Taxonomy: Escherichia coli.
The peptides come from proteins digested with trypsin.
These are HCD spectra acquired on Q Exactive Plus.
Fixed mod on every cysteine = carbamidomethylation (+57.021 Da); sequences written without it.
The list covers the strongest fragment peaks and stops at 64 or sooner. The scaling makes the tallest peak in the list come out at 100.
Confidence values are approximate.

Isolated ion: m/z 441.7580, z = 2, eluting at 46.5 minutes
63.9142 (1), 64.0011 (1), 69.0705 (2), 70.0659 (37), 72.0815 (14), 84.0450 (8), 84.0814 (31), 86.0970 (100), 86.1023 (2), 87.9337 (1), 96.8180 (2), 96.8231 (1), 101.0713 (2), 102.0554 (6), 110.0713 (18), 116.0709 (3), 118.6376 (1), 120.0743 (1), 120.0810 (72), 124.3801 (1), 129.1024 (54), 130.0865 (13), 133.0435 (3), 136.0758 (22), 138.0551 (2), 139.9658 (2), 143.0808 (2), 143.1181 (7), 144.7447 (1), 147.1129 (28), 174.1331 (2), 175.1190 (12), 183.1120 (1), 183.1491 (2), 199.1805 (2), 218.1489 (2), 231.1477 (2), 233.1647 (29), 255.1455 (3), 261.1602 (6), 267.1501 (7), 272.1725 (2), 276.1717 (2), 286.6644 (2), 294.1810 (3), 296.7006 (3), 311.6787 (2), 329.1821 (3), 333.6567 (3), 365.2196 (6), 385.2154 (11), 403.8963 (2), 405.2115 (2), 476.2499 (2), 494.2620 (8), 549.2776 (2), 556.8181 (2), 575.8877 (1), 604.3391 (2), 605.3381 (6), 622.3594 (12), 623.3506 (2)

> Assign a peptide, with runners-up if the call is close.
#1 LFKEFAK (confident, 99%)

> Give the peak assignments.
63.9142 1 ?
64.0011 1 ?
69.0705 2 ?
70.0659 37 ?
72.0815 14 ?
84.0450 8 imm(E-H2O)
84.0814 31 imm(K-NH3)
86.0970 100 imm(L/I)
86.1023 2 ?
87.9337 1 ?
96.8180 2 ?
96.8231 1 ?
101.0713 2 ?
102.0554 6 imm(E)
110.0713 18 ?
116.0709 3 ?
118.6376 1 ?
120.0743 1 ?
120.0810 72 imm(F)
124.3801 1 ?
129.1024 54 y1-H2O
130.0865 13 y1-NH3
133.0435 3 ?
136.0758 22 ?
138.0551 2 ?
139.9658 2 ?
143.0808 2 ?
143.1181 7 ?
144.7447 1 ?
147.1129 28 y1
174.1331 2 ?
175.1190 12 ?
183.1120 1 ?
183.1491 2 ?
199.1805 2 ?
218.1489 2 y2
231.1477 2 ?
233.1647 29 a2
255.1455 3 ?
261.1602 6 b2
267.1501 7 ?
272.1725 2 ?
276.1717 2 int FK
286.6644 2 ?
294.1810 3 ?
296.7006 3 ?
311.6787 2 y5²⁺
329.1821 3 ?
333.6567 3 ?
365.2196 6 y3
385.2154 11 y6²⁺
403.8963 2 ?
405.2115 2 int FKE
476.2499 2 y4-H2O
494.2620 8 y4
549.2776 2 ?
556.8181 2 ?
575.8877 1 ?
604.3391 2 y5-H2O
605.3381 6 y5-NH3
622.3594 12 y5
623.3506 2 ?

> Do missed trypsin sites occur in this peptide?
1, after K3.